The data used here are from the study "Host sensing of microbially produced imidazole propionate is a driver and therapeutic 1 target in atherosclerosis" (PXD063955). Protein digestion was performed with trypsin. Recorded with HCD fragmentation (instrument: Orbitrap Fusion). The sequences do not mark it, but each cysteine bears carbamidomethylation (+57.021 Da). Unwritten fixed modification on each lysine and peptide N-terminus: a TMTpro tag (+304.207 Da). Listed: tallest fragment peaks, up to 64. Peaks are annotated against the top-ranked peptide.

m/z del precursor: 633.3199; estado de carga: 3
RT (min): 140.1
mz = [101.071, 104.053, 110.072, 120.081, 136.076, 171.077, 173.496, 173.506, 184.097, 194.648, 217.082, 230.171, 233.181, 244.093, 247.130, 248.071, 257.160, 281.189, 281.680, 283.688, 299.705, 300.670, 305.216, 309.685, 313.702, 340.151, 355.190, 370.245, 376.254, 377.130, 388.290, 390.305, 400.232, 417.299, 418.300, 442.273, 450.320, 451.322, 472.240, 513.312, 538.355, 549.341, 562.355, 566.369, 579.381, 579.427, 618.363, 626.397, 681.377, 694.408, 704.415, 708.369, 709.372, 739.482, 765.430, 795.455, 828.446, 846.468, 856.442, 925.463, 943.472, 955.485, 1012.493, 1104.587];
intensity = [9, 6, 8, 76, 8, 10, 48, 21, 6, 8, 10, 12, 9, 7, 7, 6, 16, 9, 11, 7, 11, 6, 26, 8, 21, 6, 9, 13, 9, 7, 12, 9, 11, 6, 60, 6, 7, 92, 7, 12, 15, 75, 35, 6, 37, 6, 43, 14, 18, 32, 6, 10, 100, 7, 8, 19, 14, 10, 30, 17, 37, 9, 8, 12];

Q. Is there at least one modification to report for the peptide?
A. No, none to report.

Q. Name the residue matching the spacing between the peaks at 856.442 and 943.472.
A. Observed difference: 87.030. Matching residue: serine (S). Residue mass: 87.032.

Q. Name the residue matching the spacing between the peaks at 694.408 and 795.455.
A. The distance between the peaks is 101.047, which fits the residue mass of threonine (T), 101.048.

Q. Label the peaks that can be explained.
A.
mz,ion
451.32,y1 +K
579.38,y2 +Q
694.41,y3 +D
795.46,y4 +T
955.49,y5 +C
418.30,b1 +L
549.34,b2 +M
709.37,b3 +C
856.44,b4 +F
943.47,b5 +S
562.36,y2-NH3
281.68,y2-NH3 2+
925.46,b5-H2O
390.31,a1
681.38,a3
828.45,a4
217.08,TD internal
244.09,DQ internal
248.07,SC internal
101.07,imm Q
104.05,imm M
120.08,imm F
305.22,tag ion

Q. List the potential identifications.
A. LMCFSCTDQK
Confidence: high